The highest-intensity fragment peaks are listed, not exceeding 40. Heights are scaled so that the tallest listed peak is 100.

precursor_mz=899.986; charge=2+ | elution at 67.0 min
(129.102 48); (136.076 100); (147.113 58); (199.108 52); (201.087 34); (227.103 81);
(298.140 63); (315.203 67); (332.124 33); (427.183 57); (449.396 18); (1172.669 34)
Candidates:
* PEAELSPASVYNLLPAK	strong
Elemental formula: C82H131N19O26 | Calculated monoisotopic mass: 1797.9513 Da | Explained intensity: 92% | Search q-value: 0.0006 | Protein match: Alpha-2-macroglobulin (A2M, F6QAD8) | Location: 611-627 | Species: Equus caballus | Neutral mass: 1797.957 Da | Stretches of unproven order: P1-E2, L5-S6, P7-L14, P15-A16
Assigned peaks: 136.076 immonium Y | 227.103 b2 | 315.203 y3 | 298.140 b3 | 147.113 y1 | 427.183 b4 | 199.108 a2 | 129.102 y1-H2O | 1172.669 y11 | 201.087 EA internal

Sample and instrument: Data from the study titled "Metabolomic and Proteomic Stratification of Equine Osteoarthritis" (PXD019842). Origin (species): Equus caballus. Sample conditions: material: synovial fluid; extract: ProteoMiner depleted. The protease used was trypsin. Instrument used: Q Exactive.